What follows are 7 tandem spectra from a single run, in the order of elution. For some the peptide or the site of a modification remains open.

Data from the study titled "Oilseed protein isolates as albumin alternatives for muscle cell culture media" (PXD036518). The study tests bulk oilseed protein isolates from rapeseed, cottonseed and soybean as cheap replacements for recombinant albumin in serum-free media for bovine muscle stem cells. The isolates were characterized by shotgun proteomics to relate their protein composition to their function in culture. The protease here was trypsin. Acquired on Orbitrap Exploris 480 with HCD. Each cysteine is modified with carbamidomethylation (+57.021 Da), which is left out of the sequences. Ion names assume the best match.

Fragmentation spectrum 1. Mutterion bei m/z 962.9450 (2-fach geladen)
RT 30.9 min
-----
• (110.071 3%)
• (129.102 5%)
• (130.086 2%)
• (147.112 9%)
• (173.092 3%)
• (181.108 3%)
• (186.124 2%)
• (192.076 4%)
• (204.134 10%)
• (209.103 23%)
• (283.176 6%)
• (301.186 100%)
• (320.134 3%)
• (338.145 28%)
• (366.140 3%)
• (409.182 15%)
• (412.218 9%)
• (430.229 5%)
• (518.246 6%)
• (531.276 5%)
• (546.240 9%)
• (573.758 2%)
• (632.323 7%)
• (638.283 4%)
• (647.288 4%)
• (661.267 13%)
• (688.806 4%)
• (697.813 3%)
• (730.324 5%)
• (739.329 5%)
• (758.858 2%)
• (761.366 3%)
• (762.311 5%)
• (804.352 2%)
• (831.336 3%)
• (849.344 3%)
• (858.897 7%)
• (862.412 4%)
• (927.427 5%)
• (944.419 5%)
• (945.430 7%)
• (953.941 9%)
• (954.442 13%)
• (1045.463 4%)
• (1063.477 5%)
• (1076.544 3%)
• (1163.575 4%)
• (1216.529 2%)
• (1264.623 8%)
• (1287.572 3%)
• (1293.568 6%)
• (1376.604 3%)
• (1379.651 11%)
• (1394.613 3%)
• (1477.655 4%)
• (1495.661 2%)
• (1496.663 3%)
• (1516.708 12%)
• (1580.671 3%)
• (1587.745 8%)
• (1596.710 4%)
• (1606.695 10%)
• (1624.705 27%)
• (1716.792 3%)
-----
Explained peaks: 110.071 imm H; 129.102 y1-H2O; 130.086 y1-NH3; 147.112 y1; 181.108 a2; 186.124 y2-H2O; 204.134 y2; 209.103 b2; 283.176 y3-H2O; 301.186 y3; 320.134 b3-H2O; 338.145 b3; 409.182 b4; 412.218 y4-H2O; 430.229 y4; 518.246 a5; 531.276 y5; 546.240 b5; 573.758 b11-H2O++; 632.323 y6; 638.283 b12-H2O++; 647.288 b12++; 661.267 b6; 688.806 b13-H2O++; 697.813 b13++; 739.329 b14-H2O++; 758.858 y14++; 761.366 y7; 762.311 b7; 831.336 b8-H2O; 849.344 b8; 858.897 y16++; 862.412 y8; 927.427 y17++; 944.419 b9-H2O; 953.941 precursor-H2O++; 954.442 precursor-H2O++ 13C; 1045.463 b10-H2O; 1063.477 b10; 1076.544 y10; 1163.575 y11; 1264.623 y12; 1293.568 b12; 1376.604 b13-H2O; 1379.651 y13; 1394.613 b13; 1477.655 b14-H2O; 1495.661 b14; 1496.663 b14 13C; 1516.708 y14; 1587.745 y15; 1596.710 a15; 1606.695 b15-H2O; 1624.705 b15; 1716.792 y16
Best hit: AHEAHDTSLTTETTEPGK (high, 99%)
Chemical formula: C79H125N23O33
Error: -2.9 ppm
Matched intensity: 93%

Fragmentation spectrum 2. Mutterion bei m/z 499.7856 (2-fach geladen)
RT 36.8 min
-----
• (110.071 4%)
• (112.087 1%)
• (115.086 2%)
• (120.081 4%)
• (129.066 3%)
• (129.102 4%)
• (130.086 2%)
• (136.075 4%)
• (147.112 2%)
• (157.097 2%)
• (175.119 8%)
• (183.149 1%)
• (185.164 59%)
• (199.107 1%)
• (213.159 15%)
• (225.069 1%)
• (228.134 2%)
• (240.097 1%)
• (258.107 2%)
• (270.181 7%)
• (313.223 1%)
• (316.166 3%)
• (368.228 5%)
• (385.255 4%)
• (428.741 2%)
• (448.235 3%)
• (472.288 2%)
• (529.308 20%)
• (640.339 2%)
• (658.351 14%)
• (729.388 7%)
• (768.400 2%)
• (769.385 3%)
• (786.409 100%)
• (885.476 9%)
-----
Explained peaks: 112.087 imm R-NH3; 129.066 int(GA); 129.102 int(VG-CO); 157.097 int(VG); 175.119 y1; 185.164 a2; 213.159 b2; 228.134 int(VGA); 240.097 int(GAE-H2O); 258.107 int(GAE); 270.181 b3; 368.228 y3-NH3; 385.255 y3; 472.288 y4; 529.308 y5; 640.339 y6-H2O; 658.351 y6; 729.388 y7; 768.400 y8-H2O; 769.385 y8-NH3; 786.409 y8; 885.476 y9
Best hit: LVGAEGSPIR (high, 99%)
Chemical formula: C43H75N13O14
Error: +1.0 ppm
Matched intensity: 90%

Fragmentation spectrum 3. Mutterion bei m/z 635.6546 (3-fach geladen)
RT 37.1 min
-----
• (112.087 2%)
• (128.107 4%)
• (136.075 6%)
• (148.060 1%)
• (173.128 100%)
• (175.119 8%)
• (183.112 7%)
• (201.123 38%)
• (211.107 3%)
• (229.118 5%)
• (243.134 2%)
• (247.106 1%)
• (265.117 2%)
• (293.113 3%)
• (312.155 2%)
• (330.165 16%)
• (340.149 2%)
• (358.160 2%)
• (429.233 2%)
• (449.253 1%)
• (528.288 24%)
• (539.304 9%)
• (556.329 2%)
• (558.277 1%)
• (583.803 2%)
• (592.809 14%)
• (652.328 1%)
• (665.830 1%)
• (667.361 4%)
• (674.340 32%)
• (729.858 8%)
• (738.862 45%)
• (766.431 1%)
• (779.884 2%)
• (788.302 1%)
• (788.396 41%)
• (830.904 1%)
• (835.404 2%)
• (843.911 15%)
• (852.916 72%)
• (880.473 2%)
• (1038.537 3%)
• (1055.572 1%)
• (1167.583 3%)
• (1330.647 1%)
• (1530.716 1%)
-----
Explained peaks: 112.087 imm R-NH3; 136.075 imm Y; 173.128 a2; 175.119 y1; 183.112 b2-H2O; 201.123 b2; 211.107 int(EV-H2O); 229.118 int(EV); 243.134 int(IE); 265.117 int(EY-CO); 293.113 int(EY); 312.155 b3-H2O; 330.165 b3; 340.149 int(EVE-H2O); 358.160 int(EVE); 429.233 b4; 449.253 y7++; 528.288 y9++; 539.304 y4-NH3; 556.329 y4; 558.277 b5; 583.803 y10-H2O++; 592.809 y10++; 665.830 y11-NH3++; 667.361 y5-NH3; 674.340 y11++; 729.858 y12-H2O++; 738.862 y12++; 766.431 y6-NH3; 779.884 y13-NH3++; 788.396 y13++; 843.911 y14-H2O++; 852.916 y14++; 880.473 y7-NH3; 1038.537 y9-NH3; 1055.572 y9; 1167.583 y10-NH3; 1330.647 y11-NH3
Best hit: SIEVEYEGTNVQPQRR (high, 99%)
Chemical formula: C80H129N25O29
Error: +1.7 ppm
Matched intensity: 97%

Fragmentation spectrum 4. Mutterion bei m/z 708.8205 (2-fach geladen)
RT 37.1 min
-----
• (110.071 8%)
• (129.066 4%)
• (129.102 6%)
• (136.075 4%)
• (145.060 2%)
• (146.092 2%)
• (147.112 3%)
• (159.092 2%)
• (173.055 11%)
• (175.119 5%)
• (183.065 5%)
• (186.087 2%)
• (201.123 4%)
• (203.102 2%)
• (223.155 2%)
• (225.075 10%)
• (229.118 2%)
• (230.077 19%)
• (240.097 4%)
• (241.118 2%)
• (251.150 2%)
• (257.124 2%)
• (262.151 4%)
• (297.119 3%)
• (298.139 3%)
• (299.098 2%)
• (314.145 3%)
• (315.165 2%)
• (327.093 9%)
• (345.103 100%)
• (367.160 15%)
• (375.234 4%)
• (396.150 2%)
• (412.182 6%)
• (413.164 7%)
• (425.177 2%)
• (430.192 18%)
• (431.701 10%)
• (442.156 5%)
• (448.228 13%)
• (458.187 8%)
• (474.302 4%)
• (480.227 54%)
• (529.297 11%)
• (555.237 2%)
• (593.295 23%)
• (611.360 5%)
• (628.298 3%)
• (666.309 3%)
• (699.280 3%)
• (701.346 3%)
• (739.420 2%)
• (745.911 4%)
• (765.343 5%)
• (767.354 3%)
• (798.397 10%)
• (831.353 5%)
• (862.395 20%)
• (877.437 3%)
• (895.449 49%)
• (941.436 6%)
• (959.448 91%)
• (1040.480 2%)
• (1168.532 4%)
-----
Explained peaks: 129.102 y1-H2O; 145.060 a2; 147.112 y1; 173.055 b2; 201.123 int(DI-CO); 203.102 int(TT); 229.118 int(DI); 230.077 b3; 327.093 b4-H2O; 345.103 b4; 367.160 int(PPGD); 430.192 a5; 431.701 y8++; 448.228 y9-CH4SO++; 458.187 b5; 480.227 y9++; 529.297 y5-CH4SO; 555.237 b6; 593.295 y5; 701.346 y7-CH4SO; 765.343 y7; 798.397 y8-CH4SO; 862.395 y8; 895.449 y9-CH4SO; 941.436 y9-H2O; 959.448 y9
Best hit: DGGDIPPGDPTTM(ox)K (high, 99%)
Chemical formula: C58H93N15O24S
Error: +1.8 ppm
Matched intensity: 78%

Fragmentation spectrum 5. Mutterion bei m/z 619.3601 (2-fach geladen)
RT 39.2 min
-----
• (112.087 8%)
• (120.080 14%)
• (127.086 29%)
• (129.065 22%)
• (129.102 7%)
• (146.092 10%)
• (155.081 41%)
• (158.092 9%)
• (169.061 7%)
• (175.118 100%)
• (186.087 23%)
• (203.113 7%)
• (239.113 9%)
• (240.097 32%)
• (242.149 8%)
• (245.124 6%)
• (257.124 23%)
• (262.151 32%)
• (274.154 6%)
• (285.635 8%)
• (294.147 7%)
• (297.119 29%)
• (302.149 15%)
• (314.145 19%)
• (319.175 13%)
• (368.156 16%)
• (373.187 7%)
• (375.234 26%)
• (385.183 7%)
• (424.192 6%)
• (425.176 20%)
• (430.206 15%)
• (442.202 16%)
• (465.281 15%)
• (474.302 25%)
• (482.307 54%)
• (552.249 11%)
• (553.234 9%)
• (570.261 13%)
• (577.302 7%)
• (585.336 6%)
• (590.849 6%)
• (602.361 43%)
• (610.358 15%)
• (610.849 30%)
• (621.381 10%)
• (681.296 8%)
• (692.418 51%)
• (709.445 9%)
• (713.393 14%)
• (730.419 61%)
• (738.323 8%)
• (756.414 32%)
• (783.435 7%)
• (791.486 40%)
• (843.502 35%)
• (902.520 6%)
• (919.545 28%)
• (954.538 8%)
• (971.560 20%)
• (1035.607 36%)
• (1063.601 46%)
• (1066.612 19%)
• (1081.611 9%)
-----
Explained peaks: 112.087 imm R-NH3; 120.080 imm F; 127.086 a2; 155.081 b2; 158.092 y1-NH3; 175.118 y1; 274.154 a3; 302.149 b3; 373.187 int(PFQ); 430.206 b4; 465.281 y4-NH3; 482.307 y4; 590.849 y10++; 610.358 precursor-H2O++; 610.849 precursor-NH3++; 621.381 y5-NH3; 692.418 y6-NH3; 709.445 y6; 756.414 b7; 791.486 y7-NH3; 919.545 y8-NH3; 1035.607 a10; 1063.601 b10; 1066.612 y9-NH3
Best hit: GPFQVARPPIR (low, 50%); alternatively GPFQVARPPLR (low, 50%)
The I/L forms fit the peaks equally well.
Probable second peptide in the scan: QQQGQQGQQLQQVISR [z=3] - 257.124 b2; 262.151 y2; 375.234 y3; 385.183 b3; 442.202 b4; 474.302 y4; 570.261 b5; 602.361 y5; 730.419 y6; 843.502 y7; 971.560 y8

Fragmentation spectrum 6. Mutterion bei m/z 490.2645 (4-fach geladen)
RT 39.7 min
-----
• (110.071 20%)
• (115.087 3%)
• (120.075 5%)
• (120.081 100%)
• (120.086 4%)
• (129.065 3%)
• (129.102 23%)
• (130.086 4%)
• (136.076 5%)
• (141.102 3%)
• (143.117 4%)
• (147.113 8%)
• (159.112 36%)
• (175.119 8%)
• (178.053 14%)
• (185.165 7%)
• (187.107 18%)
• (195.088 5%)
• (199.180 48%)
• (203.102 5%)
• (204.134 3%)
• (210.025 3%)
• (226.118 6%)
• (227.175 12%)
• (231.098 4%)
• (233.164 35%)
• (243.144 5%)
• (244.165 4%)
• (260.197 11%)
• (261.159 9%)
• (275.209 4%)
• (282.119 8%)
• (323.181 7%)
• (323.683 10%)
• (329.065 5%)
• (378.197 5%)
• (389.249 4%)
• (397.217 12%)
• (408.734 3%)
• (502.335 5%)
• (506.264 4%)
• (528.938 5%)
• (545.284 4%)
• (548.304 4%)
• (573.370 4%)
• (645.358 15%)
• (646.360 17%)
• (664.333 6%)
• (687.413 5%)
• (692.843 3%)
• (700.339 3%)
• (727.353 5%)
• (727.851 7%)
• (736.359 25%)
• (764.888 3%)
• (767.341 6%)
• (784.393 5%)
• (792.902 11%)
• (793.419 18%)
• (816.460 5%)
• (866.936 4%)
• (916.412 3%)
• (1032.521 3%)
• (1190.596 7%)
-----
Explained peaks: 110.071 imm H; 120.081 imm F; 129.102 y1-H2O; 130.086 y1-NH3; 147.113 y1; 195.088 int(GH); 199.180 a2; 227.175 b2; 233.164 int(LF-CO); 243.144 int(NK); 261.159 int(LF); 275.209 y2; 282.119 int(SGH); 389.249 y3; 408.734 y7++; 502.335 y4; 528.938 y15+++; 573.370 y5; 664.333 y12++; 687.413 y6; 692.843 y13++; 727.353 y14-H2O++; 727.851 y14-NH3++; 736.359 y14++; 784.393 y15-NH3++; 792.902 y15++; 816.460 y7; 1032.521 y9; 1190.596 y11
Best hit: LLFLSGHGTSEENALNKK (high, 99%)
Chemical formula: C86H140N24O28
Error: +1.0 ppm
Matched intensity: 59%

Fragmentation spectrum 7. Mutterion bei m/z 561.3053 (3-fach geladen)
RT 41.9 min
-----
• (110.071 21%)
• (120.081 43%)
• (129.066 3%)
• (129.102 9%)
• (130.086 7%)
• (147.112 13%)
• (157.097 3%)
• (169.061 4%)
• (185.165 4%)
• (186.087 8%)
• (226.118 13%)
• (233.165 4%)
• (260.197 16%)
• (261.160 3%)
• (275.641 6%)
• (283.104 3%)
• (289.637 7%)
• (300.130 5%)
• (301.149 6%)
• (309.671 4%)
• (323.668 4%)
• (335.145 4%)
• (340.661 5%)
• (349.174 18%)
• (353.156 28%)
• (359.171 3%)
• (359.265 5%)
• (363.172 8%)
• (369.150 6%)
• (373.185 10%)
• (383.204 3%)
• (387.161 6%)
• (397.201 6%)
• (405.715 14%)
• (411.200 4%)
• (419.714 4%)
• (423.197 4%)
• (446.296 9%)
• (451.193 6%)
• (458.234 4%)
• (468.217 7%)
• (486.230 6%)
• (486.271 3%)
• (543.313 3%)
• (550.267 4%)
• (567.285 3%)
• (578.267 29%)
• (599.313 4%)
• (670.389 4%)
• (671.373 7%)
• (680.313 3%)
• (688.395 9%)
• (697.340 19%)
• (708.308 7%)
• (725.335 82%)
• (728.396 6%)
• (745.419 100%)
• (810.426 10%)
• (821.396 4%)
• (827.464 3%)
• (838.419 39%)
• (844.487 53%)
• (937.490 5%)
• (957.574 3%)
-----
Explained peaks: 110.071 imm H; 120.081 imm F; 129.102 y1-H2O; 130.086 y1-NH3; 147.112 y1; 157.097 int(VG); 186.087 int(GQ); 226.118 int(PQ); 233.165 int(FL-CO); 260.197 y2; 261.160 int(FL); 289.637 b5++; 300.130 int(GQN); 301.149 int(NSV); 335.145 b3-H2O; 353.156 b3; 359.265 y3; 363.172 b6++; 373.185 int(PQF); 387.161 int(GQNS); 411.200 b7-NH3++; 419.714 b7++; 446.296 y4; 486.271 int(PQFL); 543.313 y5-NH3; 578.267 b5; 670.389 y6-H2O; 671.373 y6-NH3; 688.395 y6; 697.340 a6; 708.308 b6-NH3; 725.335 b6; 728.396 y7-NH3; 745.419 y7; 810.426 a7; 821.396 b7-NH3; 827.464 y8-NH3; 838.419 b7; 844.487 y8; 937.490 b8; 957.574 y9
Best hit: TNHPQFLVGQNSVLK (high, 99%)
Chemical formula: C75H120N22O22
Error: -0.4 ppm
Matched intensity: 84%